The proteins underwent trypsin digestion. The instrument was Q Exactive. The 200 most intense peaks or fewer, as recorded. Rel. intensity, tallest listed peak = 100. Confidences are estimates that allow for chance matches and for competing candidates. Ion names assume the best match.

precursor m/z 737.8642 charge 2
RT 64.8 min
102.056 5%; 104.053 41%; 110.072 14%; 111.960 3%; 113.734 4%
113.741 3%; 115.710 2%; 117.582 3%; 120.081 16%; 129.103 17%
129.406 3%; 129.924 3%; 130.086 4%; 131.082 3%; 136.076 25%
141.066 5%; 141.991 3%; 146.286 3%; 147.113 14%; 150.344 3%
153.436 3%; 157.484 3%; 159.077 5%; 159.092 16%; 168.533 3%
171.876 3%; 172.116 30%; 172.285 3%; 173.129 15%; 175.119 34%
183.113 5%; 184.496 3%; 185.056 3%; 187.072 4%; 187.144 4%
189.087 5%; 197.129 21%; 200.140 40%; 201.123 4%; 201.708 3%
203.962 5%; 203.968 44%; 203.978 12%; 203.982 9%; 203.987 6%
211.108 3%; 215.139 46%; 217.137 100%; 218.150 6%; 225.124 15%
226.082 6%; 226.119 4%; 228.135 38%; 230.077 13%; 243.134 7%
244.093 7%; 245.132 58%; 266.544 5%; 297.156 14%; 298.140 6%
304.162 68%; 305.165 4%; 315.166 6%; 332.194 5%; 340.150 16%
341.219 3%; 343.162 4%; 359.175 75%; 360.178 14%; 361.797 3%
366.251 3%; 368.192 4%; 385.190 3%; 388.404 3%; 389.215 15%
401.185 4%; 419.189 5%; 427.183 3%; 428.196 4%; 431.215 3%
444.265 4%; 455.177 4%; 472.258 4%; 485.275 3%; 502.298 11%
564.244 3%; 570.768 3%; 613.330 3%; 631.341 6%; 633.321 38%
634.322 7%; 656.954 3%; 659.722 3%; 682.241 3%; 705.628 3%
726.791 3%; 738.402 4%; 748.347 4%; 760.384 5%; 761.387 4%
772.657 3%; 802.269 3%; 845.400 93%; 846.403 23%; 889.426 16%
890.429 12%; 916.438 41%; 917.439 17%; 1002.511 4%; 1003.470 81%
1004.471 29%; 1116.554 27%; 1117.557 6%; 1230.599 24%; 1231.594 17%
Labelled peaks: y1 +R 175.12, y2 +E 304.16, y3 +D 419.19, y5 +TI 633.32, y6 +D 748.35, y7 +P 845.40, y8 +A 916.44, y9 +S 1003.47, y10 +L 1116.55, y11 +N 1230.60, b2 +MI 245.13, b3 +N 359.18, b4 +L 472.26, a2 217.14, a4 444.27, SA-28 internal 131.08, SA-18 internal 141.07, SA internal 159.08, LS-28 internal 173.13, LS-18 internal 183.11, TI-28 internal 187.14, TI-18 internal 197.13, IN-28 internal 200.14, LS internal 201.12, TI internal 215.14, IN internal 228.14, NLS-18 internal 297.16, NLS internal 315.17, INL internal 341.22, imm(E) 102.06, imm(M) 104.05, y2 13C 305.17, b3 13C 360.18, y5 13C 634.32, y7 13C 846.40, y8 13C 917.44, y9 13C 1004.47, y10 13C 1117.56, y11 13C 1231.59
Proposed peptide: MINLSAPDTIDER
How sure: almost certain, 99%
Explained intensity: 67%
Backbone bonds with an ion: 10 of 12
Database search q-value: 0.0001
Measured neutral mass: 1473.714 Da